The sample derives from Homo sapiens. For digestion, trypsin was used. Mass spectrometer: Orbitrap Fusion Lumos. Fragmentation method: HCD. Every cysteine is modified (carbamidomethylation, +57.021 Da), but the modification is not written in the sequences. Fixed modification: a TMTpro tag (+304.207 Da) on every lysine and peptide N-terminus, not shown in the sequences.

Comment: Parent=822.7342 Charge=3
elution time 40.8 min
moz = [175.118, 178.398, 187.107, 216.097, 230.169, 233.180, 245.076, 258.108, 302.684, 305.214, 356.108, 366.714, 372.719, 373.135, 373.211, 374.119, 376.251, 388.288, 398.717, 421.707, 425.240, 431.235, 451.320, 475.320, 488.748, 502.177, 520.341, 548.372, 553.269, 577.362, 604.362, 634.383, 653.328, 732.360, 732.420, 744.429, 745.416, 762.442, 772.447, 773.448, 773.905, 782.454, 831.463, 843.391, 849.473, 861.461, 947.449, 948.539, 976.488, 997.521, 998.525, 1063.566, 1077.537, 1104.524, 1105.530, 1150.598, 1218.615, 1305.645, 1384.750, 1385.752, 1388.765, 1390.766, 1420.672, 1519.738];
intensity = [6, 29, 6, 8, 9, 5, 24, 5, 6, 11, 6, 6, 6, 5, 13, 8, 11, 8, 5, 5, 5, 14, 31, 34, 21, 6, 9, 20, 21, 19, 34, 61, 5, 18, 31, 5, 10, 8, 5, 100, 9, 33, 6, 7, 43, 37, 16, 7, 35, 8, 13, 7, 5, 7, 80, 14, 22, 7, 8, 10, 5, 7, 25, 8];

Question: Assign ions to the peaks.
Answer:
* 451.320 = y1 +K
* 732.360 = y4 +GGS[+79.9663]
* 947.449 = y6 +SQ
* 376.251 = b1 +A
* 475.320 = b2 +V
* 604.362 = b3 +E
* 732.420 = b4 +Q
* 861.461 = b5 +E
* 976.488 = b6 +D
* 1105.530 = b7 +E
* 1218.615 = b8 +L
* 1305.645 = b9 +S
* 1420.672 = b10 +D
* 1519.738 = b11 +V
* 520.341 = y2-H3PO4
* 577.362 = y3-H3PO4
* 634.383 = y4-H3PO4
* 762.442 = y5-H3PO4
* 843.391 = y5-NH3
* 421.707 = y5-H2O 2+
* 849.473 = y6-H3PO4
* 425.240 = y6-H3PO4 2+
* 948.539 = y7-H3PO4
* 1063.566 = y8-H3PO4
* 1150.598 = y9-H3PO4
* 1077.537 = a7
* 187.107 = int VS
* 216.097 = int SQ
* 245.076 = int ED
* 258.108 = int EQ
* 356.108 = int EDE-H2O
* 373.135 = int QED
* 374.119 = int EDE
* 502.177 = int EQED
* 305.214 = whole tag

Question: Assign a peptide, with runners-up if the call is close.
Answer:
  AVEQEDELSDVSQGGS[+79.9663]K	0.99

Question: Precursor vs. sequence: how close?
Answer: Computed m/z 822.7346, giving -0.5 ppm error.

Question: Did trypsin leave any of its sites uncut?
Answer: Count: 0.

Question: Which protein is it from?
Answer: C-Jun-amino-terminal kinase-interacting protein 4 (SPAG9, O60271), residues 257 to 273.

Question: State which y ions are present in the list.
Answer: y1, y4 and y6.